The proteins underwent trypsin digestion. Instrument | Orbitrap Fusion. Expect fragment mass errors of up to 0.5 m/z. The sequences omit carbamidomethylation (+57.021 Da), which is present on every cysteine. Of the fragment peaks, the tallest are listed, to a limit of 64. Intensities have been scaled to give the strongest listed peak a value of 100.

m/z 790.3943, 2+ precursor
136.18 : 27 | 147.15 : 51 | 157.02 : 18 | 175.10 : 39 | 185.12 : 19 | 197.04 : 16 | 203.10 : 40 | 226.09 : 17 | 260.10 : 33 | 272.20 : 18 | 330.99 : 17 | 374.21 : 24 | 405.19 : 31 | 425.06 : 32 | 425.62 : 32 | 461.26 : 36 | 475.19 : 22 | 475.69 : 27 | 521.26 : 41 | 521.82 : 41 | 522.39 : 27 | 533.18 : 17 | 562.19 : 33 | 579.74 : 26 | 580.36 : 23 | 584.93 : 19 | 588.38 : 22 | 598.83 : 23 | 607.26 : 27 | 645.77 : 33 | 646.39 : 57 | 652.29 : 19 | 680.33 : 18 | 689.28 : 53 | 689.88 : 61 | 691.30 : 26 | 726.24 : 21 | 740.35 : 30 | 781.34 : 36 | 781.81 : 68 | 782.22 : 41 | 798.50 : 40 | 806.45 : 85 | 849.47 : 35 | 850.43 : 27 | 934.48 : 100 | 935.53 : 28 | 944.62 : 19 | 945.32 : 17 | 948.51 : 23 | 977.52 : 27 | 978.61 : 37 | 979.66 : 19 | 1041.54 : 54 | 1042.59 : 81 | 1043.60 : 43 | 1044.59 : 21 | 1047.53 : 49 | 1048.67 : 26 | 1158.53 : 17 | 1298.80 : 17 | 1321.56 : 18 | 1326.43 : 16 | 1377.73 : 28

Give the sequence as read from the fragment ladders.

Since the precursor at m/z 790.3943 has charge 2+, its neutral mass is 1578.774 Da.

The y ladder begins at 19.018 (water plus a proton) and is read from the C-terminus:
y1 147.15: +128.13 = K/Q
y2 260.10: +112.95 = L/I
y3 374.21: +114.11 = N
y4 461.26: +87.05 = S
y5 562.19: +100.93 = T
y6 691.30: +129.11 = E
y7 806.45: +115.15 = D
y8 934.48: +128.03 = K/Q
y9 1047.53: +113.05 = L/I
y? 1377.73: +330.20 = an unassigned stretch
Intact peptide (MH+) less the final y ion: 202.05 = a gap (could be A + M, or D + S, or T + T, in either order)

b ions in order from the N-terminus, measured from a proton (1.007):
b2 203.10: +202.09 = a gap (could be A + M, or D + S, or T + T, in either order)
b4 405.19: +202.09 = a gap (could be A + M, or D + S, or T + T, in either order)
b5 533.18: +127.99 = K/Q
b6 646.39: +113.21 = L/I

The steps fix {202.09}{202.09}(K/Q)L(K/Q)DETSNL(K/Q), where a mass stands for residues that they leave open. Leu and Ile weigh the same, so both are written L.

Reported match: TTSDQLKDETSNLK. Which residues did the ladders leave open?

TT weighs 202.095, for the gap of 202.09.
SD weighs 202.059, for the gap of 202.09.
The whole peptide comes to 1578.774 Da, against 1578.774 measured.

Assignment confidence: 99%
Peak assignments: y1 (147.15), a2 (175.10), b2-H2O (185.12), b2 (203.10), y2 (260.10), b3-H2O (272.20), y3 (374.21), b4 (405.19), y4 (461.26), b5 (533.18), y5 (562.19), y10++ (588.38), y11++ (645.77), b6 (646.39), y12-H2O++ (680.33), y12++ (689.28), y6 (691.30), y13++ (740.35), prec-H2O++ (781.34), prec-NH3++ (782.22), y7 (806.45), y8 (934.48), y8 13C (935.53), y9 (1047.53), y9 13C (1048.67), y10-NH3 (1158.53), y12 (1377.73)